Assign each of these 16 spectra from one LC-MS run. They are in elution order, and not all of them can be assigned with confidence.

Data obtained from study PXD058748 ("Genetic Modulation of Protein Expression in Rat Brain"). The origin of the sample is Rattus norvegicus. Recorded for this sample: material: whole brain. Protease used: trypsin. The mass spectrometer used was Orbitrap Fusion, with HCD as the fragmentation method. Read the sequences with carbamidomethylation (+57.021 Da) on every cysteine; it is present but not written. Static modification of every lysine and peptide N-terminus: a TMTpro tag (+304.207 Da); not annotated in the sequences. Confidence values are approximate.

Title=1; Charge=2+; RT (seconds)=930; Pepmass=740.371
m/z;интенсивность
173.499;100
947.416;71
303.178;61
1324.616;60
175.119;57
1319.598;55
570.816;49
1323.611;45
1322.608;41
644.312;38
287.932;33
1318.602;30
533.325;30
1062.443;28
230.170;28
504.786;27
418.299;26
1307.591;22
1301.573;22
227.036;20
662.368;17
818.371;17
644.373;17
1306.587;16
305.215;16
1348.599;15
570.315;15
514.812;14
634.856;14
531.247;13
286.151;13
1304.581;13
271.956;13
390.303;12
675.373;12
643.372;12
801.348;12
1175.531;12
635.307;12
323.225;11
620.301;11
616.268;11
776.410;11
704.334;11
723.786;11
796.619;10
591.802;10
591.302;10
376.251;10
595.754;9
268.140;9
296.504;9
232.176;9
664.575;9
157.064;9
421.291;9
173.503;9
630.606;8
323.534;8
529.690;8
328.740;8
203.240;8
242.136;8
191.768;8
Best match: IDENANSEQR - secure
Ions assigned: {"175.119": "y1", "303.178": "y2", "704.334": "y6", "818.371": "y7", "947.416": "y8", "1062.443": "y9", "418.299": "b1", "533.325": "b2", "662.368": "b3", "776.410": "b4", "286.151": "y2-NH3", "616.268": "y5-NH3", "801.348": "y7-NH3", "390.303": "a1", "305.215": "intact tag"}

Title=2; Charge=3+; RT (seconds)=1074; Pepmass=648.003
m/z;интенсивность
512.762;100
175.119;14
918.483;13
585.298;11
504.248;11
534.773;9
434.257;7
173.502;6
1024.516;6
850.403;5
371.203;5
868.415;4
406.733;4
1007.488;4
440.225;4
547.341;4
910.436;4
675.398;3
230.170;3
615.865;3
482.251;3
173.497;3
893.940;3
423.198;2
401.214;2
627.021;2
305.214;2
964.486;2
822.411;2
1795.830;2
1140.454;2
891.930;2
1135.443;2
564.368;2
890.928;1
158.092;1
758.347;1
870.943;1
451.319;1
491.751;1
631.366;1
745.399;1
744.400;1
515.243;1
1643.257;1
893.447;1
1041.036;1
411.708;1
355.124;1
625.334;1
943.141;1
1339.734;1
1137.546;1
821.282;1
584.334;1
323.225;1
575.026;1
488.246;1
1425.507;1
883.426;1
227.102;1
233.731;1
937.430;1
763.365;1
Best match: ELQQDPGERPSPER - secure
Ions assigned: {"175.119": "y1", "401.214": "y3", "488.246": "y4", "585.298": "y5", "371.203": "y6(2+)", "1024.516": "y9", "512.762": "y9(2+)", "434.257": "b1", "547.341": "b2", "675.398": "b3", "918.483": "b5", "158.092": "y1-NH3", "910.436": "y8-NH3", "1007.488": "y9-NH3", "504.248": "y9-NH3(2+)", "227.102": "internal-PE", "440.225": "internal-PGER", "305.214": "intact tag"}

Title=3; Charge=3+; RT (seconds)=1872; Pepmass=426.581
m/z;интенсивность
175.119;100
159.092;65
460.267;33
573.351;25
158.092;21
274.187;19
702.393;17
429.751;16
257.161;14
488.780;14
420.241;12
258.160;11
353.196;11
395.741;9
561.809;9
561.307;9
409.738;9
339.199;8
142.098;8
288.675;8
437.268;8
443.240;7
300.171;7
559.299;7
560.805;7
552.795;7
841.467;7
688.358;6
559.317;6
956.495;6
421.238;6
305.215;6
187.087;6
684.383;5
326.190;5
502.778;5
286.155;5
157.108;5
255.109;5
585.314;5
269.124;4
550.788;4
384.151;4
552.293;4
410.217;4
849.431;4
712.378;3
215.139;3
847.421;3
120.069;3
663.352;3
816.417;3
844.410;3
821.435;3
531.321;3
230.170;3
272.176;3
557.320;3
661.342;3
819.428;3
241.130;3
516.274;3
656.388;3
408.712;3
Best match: DRELWVR - secure
Ions assigned: {"175.119": "y1", "274.187": "y2", "460.267": "y3", "573.351": "y4", "702.393": "y5", "429.751": "y6(2+)", "420.241": "b1", "288.675": "b2(2+)", "353.196": "b3(2+)", "409.738": "b4(2+)", "502.778": "b5(2+)", "157.108": "y1-H2O", "158.092": "y1-NH3", "257.161": "y2-NH3", "443.240": "y3-NH3", "684.383": "y5-H2O", "841.467": "y6-NH3", "421.238": "y6-NH3(2+)", "559.317": "b2-NH3", "688.358": "b3-NH3", "258.160": "internal-WV-CO", "272.176": "internal-LW-CO", "286.155": "internal-WV", "300.171": "internal-LW", "585.314": "internal-RELW", "159.092": "imm W", "305.215": "intact tag"}

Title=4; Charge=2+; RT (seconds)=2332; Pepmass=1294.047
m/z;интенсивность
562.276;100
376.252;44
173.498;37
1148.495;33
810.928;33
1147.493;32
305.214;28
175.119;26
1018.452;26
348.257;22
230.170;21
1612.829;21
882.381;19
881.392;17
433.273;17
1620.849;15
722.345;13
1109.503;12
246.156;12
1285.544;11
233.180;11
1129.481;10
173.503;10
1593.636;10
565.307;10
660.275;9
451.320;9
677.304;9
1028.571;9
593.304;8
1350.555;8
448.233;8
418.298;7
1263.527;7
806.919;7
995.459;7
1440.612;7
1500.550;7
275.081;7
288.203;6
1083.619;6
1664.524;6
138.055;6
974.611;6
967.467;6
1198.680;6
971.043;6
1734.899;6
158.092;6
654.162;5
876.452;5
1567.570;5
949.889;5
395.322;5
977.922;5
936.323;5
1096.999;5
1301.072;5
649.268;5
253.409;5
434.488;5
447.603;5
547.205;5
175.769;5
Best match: AGCECLNESDEHGFDNCLR - secure
Ions assigned: {"175.119": "y1", "288.203": "y2", "448.233": "y3", "562.276": "y4", "677.304": "y5", "881.392": "y7", "1018.452": "y8", "1147.493": "y9", "376.252": "b1", "433.273": "b2", "593.304": "b3", "722.345": "b4", "882.381": "b5", "995.459": "b6", "1109.503": "b7", "1440.612": "b10", "158.092": "y1-NH3", "660.275": "y5-NH3", "1129.481": "y9-H2O", "348.257": "a1", "565.307": "a3", "967.467": "a6", "1285.544": "prec-NH3(2+)", "275.081": "internal-NC", "305.214": "intact tag", "1148.495": "y9 M+1"}

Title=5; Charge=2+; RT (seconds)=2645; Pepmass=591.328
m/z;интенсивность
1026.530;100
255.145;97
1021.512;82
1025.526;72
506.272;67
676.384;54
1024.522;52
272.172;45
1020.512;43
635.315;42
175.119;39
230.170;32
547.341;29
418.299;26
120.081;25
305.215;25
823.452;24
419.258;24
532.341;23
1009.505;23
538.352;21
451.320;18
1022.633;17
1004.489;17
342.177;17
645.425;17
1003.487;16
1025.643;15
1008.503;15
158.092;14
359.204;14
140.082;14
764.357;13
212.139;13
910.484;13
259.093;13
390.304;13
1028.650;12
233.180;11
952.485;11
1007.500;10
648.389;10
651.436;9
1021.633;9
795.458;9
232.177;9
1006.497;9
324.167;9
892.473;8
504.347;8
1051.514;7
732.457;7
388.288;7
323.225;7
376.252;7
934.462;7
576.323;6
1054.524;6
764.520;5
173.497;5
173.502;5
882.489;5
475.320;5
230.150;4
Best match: IEEFSPR - uncertain; alternatively LEEFSPR - uncertain
These differ only by I and L, which have the same mass.
Ions assigned (best match): {"175.119": "y1", "272.172": "y2", "359.204": "y3", "506.272": "y4", "635.315": "y5", "764.357": "y6", "418.299": "b1", "547.341": "b2", "676.384": "b3", "823.452": "b4", "910.484": "b5", "158.092": "y1-NH3", "255.145": "y2-NH3", "342.177": "y3-NH3", "892.473": "b5-H2O", "390.304": "a1", "648.389": "a3", "795.458": "a4", "882.489": "a5", "120.081": "imm F", "305.215": "intact tag"}

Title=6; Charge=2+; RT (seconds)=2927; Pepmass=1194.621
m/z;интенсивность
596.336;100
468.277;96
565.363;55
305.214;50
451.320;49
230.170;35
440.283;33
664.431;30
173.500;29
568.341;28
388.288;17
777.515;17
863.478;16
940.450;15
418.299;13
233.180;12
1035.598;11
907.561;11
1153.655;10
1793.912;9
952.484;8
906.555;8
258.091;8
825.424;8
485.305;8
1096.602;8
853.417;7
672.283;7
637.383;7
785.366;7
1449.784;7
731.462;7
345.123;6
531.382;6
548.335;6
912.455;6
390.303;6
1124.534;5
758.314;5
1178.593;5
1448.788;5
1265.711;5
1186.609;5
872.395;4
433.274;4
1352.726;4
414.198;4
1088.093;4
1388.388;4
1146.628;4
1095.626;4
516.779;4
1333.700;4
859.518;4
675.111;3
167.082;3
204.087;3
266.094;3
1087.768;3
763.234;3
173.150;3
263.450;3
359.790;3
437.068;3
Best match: YQPCSPSTQEELVNK - secure
Ions assigned: {"451.320": "y1", "565.363": "y2", "664.431": "y3", "777.515": "y4", "906.555": "y5", "1035.598": "y6", "1448.788": "y10", "468.277": "b1", "596.336": "b2", "853.417": "b4", "940.450": "b5", "1124.534": "b7", "548.335": "y2-NH3", "1146.628": "y7-NH3", "440.283": "a1", "568.341": "a2", "825.424": "a4", "912.455": "a5", "258.091": "internal-PC", "345.123": "internal-PCS", "414.198": "internal-PSTQ", "672.283": "internal-PSTQEE", "305.214": "intact tag", "1449.784": "y10 M+1"}

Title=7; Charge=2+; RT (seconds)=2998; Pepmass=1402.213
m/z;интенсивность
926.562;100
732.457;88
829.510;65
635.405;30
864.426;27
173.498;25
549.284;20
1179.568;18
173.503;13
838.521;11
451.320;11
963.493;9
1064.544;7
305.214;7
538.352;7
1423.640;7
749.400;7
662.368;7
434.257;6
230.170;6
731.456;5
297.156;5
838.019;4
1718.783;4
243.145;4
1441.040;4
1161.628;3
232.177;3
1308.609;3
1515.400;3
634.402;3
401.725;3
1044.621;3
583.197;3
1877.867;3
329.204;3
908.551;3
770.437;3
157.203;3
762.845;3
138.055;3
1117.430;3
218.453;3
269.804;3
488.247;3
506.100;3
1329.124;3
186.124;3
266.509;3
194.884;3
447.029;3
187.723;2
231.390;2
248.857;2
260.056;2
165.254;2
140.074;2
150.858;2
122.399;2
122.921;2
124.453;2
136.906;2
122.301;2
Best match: EDLSDVTDEDTGPAQPPPPSK - secure
Ions assigned: {"451.320": "y1", "538.352": "y2", "635.405": "y3", "732.457": "y4", "829.510": "y5", "926.562": "y6", "434.257": "b1", "549.284": "b2", "662.368": "b3", "749.400": "b4", "864.426": "b5", "963.493": "b6", "1064.544": "b7", "1179.568": "b8", "1308.609": "b9", "1423.640": "b10", "1877.867": "b15", "908.551": "y6-H2O", "297.156": "internal-PAQ", "305.214": "intact tag"}

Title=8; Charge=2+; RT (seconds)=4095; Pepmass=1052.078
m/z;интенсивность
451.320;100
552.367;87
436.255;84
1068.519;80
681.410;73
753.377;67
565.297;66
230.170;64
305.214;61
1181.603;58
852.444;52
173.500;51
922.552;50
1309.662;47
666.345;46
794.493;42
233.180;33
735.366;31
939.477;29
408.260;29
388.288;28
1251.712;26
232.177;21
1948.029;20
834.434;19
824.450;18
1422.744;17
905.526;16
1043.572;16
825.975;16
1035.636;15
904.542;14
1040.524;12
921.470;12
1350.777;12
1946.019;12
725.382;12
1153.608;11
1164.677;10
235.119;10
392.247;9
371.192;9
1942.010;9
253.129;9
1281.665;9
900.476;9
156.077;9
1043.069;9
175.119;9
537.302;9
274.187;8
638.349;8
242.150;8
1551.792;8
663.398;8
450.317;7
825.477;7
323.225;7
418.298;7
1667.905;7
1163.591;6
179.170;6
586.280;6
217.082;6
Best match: METSVSEIQIETK - secure
Ions assigned: {"451.320": "y1", "552.367": "y2", "681.410": "y3", "794.493": "y4", "922.552": "y5", "1035.636": "y6", "1164.677": "y7", "1251.712": "y8", "1350.777": "y9", "1667.905": "y12", "436.255": "b1", "565.297": "b2", "666.345": "b3", "753.377": "b4", "852.444": "b5", "939.477": "b6", "1068.519": "b7", "1181.603": "b8", "1309.662": "b9", "1422.744": "b10", "1551.792": "b11", "663.398": "y3-H2O", "904.542": "y5-H2O", "905.526": "y5-NH3", "735.366": "b4-H2O", "834.434": "b5-H2O", "921.470": "b6-H2O", "1163.591": "b8-H2O", "408.260": "a1", "537.302": "a2", "638.349": "a3", "725.382": "a4", "824.450": "a5", "1040.524": "a7", "1153.608": "a8", "1281.665": "a9", "1043.069": "prec-H2O(2+)", "1043.572": "prec-NH3(2+)", "217.082": "internal-SE", "242.150": "internal-IQ", "371.192": "internal-EIQ", "305.214": "intact tag"}

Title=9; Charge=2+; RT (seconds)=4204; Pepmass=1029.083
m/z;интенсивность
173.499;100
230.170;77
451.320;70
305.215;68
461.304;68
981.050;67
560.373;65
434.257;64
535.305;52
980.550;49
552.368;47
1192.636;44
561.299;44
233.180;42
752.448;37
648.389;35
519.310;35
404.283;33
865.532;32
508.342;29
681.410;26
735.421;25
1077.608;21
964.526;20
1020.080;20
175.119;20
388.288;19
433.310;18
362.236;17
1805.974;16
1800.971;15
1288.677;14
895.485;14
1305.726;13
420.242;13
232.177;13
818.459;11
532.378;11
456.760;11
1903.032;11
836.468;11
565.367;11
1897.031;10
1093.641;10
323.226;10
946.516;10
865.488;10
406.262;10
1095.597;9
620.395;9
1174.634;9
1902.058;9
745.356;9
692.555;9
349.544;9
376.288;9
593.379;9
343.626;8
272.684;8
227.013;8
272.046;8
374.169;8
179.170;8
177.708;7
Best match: ETLSTQLDLAETK - secure
Ions assigned: {"451.320": "y1", "552.368": "y2", "681.410": "y3", "752.448": "y4", "865.532": "y5", "980.550": "y6", "1093.641": "y7", "434.257": "b1", "535.305": "b2", "648.389": "b3", "735.421": "b4", "836.468": "b5", "964.526": "b6", "1077.608": "b7", "1192.636": "b8", "1305.726": "b9", "433.310": "y1-H2O", "818.459": "b5-H2O", "946.516": "b6-H2O", "1174.634": "b8-H2O", "406.262": "a1", "620.395": "a3", "1020.080": "prec-H2O(2+)", "305.215": "intact tag"}

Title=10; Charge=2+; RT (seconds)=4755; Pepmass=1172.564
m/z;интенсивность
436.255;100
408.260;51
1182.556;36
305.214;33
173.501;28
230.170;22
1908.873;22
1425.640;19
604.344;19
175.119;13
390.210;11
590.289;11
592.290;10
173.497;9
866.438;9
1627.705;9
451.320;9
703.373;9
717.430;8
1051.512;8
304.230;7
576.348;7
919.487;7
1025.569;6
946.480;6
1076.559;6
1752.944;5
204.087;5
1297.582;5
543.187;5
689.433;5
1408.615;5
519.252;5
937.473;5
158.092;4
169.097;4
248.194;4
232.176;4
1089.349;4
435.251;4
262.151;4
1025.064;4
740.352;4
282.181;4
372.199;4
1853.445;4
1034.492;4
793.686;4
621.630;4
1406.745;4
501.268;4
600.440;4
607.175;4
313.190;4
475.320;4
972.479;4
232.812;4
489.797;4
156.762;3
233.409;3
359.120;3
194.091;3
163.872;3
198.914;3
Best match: MPAISDQDMNAYLAEQSR - secure
Ions assigned: {"175.119": "y1", "262.151": "y2", "390.210": "y3", "519.252": "y4", "590.289": "y5", "703.373": "y6", "866.438": "y7", "937.473": "y8", "1051.512": "y9", "1182.556": "y10", "1297.582": "y11", "1425.640": "y12", "1627.705": "y14", "1908.873": "y17", "436.255": "b1", "604.344": "b3", "717.430": "b4", "919.487": "b6", "158.092": "y1-NH3", "372.199": "y3-H2O", "1034.492": "y9-NH3", "1408.615": "y12-NH3", "408.260": "a1", "576.348": "a3", "689.433": "a4", "169.097": "internal-PA", "282.181": "internal-PAI", "359.120": "internal-DQD", "305.214": "intact tag"}

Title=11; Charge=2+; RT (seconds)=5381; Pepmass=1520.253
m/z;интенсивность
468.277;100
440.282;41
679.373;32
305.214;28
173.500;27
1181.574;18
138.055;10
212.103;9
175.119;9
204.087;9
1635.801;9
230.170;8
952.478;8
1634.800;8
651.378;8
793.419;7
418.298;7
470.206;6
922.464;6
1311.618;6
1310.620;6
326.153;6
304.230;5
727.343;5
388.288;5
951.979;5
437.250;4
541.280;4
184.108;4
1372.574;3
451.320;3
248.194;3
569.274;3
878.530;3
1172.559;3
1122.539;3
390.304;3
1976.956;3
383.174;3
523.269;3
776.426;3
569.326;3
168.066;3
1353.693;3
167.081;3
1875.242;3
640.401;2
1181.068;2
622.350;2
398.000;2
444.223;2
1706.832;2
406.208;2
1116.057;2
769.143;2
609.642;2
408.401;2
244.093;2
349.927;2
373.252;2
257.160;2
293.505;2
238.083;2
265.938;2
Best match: YPNPPMGSVSAPNLSTAEENLEYVR - probable
Ions assigned: {"175.119": "y1", "437.250": "y3", "793.419": "y6", "922.464": "y7", "1122.539": "y9", "1310.620": "y11", "1634.800": "y14", "1181.068": "y22(2+)", "468.277": "b1", "679.373": "b3", "776.426": "b4", "257.160": "y2-NH3", "1172.559": "y22-NH3(2+)", "440.282": "a1", "651.378": "a3", "184.108": "internal-PN-CO", "212.103": "internal-PN", "244.093": "internal-EN", "326.153": "internal-PPM", "383.174": "internal-PPMG", "406.208": "internal-PNPP", "470.206": "internal-PPMGS", "569.274": "internal-PPMGSV", "305.214": "intact tag", "1311.618": "y11 M+1", "1635.801": "y14 M+1"}

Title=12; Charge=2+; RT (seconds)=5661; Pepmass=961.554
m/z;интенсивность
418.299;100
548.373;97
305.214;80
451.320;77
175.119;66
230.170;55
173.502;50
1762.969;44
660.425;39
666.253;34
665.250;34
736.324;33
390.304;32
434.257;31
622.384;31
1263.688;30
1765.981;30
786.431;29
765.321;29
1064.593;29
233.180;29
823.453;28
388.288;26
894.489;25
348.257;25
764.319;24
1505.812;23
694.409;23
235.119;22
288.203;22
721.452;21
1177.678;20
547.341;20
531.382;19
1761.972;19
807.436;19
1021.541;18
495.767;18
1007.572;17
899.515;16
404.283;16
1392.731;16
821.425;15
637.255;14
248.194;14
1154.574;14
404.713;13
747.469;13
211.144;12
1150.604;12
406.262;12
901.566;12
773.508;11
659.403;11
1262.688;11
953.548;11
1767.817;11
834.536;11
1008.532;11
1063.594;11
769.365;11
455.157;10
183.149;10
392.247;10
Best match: LLELQSIGTNNFLR - secure
Ions assigned: {"175.119": "y1", "288.203": "y2", "821.425": "y7", "1021.541": "y9", "1262.688": "y11", "418.299": "b1", "531.382": "b2", "660.425": "b3", "773.508": "b4", "901.566": "b5", "390.304": "a1", "305.214": "intact tag"}

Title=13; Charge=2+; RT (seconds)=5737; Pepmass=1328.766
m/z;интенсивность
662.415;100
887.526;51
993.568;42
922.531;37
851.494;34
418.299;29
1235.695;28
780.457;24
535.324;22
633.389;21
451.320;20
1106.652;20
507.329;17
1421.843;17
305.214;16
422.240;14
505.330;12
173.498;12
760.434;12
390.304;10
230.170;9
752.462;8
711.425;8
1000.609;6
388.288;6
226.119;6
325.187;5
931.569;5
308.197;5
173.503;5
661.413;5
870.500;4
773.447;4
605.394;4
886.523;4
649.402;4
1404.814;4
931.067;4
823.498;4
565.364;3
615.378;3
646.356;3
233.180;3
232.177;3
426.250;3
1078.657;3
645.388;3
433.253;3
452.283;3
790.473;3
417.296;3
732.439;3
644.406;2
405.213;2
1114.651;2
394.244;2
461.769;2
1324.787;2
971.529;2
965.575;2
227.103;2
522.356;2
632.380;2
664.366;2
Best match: LSQFAAALEPPLNLPQPNK - secure
Ions assigned: {"451.320": "y1", "565.364": "y2", "662.415": "y3", "790.473": "y4", "887.526": "y5", "1000.609": "y6", "1114.651": "y7", "1324.787": "y9", "1421.843": "y10", "711.425": "y10(2+)", "418.299": "b1", "505.330": "b2", "633.389": "b3", "780.457": "b4", "851.494": "b5", "922.531": "b6", "993.568": "b7", "1106.652": "b8", "1235.695": "b9", "644.406": "y3-H2O", "645.388": "y3-NH3", "773.447": "y4-NH3", "870.500": "y5-NH3", "1404.814": "y10-NH3", "615.378": "b3-H2O", "390.304": "a1", "605.394": "a3", "752.462": "a4", "823.498": "a5", "965.575": "a7", "1078.657": "a8", "226.119": "internal-PQ", "227.103": "internal-EP", "308.197": "internal-PPL", "325.187": "internal-PLN", "422.240": "internal-PPLN", "535.324": "internal-PPLNL", "632.380": "internal-PPLNLP", "305.214": "intact tag"}

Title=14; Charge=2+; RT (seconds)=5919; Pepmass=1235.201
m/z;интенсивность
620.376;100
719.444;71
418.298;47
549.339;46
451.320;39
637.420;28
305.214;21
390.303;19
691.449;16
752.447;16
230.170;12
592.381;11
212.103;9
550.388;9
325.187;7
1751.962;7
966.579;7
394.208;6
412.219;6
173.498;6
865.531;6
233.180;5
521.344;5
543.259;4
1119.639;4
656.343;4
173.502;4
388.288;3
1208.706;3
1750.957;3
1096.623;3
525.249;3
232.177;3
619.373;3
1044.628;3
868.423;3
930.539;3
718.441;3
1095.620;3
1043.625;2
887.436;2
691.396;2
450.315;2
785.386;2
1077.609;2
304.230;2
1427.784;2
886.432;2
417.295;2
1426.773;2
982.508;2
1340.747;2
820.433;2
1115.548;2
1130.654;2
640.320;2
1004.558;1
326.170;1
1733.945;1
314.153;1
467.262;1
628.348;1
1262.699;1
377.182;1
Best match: LMAVPNLSMLETIDSVK - secure
Ions assigned: {"451.320": "y1", "550.388": "y2", "637.420": "y3", "752.447": "y4", "865.531": "y5", "966.579": "y6", "1095.620": "y7", "1208.706": "y8", "1426.773": "y10", "1750.957": "y13", "418.298": "b1", "549.339": "b2", "620.376": "b3", "719.444": "b4", "930.539": "b6", "1043.625": "b7", "1130.654": "b8", "1077.609": "y7-H2O", "1733.945": "y13-NH3", "390.303": "a1", "521.344": "a2", "592.381": "a3", "691.449": "a4", "212.103": "internal-PN", "325.187": "internal-PNL", "412.219": "internal-PNLS", "543.259": "internal-PNLSM", "656.343": "internal-PNLSML", "305.214": "intact tag", "1044.628": "b7 M+1", "1096.623": "y7 M+1", "1427.784": "y10 M+1"}

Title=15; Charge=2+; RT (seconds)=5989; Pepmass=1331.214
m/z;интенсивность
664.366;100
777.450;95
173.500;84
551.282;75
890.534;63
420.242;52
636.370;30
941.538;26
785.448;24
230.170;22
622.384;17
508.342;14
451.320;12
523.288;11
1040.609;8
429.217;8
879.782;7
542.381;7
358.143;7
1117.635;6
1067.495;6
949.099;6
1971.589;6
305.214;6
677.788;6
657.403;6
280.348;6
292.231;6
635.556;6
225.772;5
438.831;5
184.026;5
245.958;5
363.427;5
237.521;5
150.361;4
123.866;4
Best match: DMIILPEMVGSMVGVYNGK - secure
Ions assigned: {"451.320": "y1", "508.342": "y2", "622.384": "y3", "785.448": "y4", "941.538": "y6", "1040.609": "y7", "420.242": "b1", "551.282": "b2", "664.366": "b3", "777.450": "b4", "890.534": "b5", "523.288": "a2", "636.370": "a3", "358.143": "internal-PEM", "305.214": "intact tag"}

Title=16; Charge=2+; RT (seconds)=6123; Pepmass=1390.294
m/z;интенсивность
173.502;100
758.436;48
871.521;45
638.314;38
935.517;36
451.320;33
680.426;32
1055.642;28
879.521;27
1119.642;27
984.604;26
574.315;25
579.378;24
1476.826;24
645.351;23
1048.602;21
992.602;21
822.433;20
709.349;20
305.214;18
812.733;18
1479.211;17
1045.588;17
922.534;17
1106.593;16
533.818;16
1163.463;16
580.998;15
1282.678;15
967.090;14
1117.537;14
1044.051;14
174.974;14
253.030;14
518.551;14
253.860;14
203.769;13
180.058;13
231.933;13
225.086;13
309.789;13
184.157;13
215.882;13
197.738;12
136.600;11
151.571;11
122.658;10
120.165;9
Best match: M[Oxidation]ADAIILAIAGGQELLAQTQK - secure
Ions assigned: {"451.320": "y1", "579.378": "y2", "680.426": "y3", "879.521": "y5", "992.602": "y6", "1476.826": "y11", "638.314": "b3", "709.349": "b4", "822.433": "b5", "935.517": "b6", "1048.602": "b7", "1119.642": "b8", "574.315": "b3-CH4SO", "645.351": "b4-CH4SO", "758.436": "b5-CH4SO", "871.521": "b6-CH4SO", "984.604": "b7-CH4SO", "1055.642": "b8-CH4SO", "305.214": "intact tag"}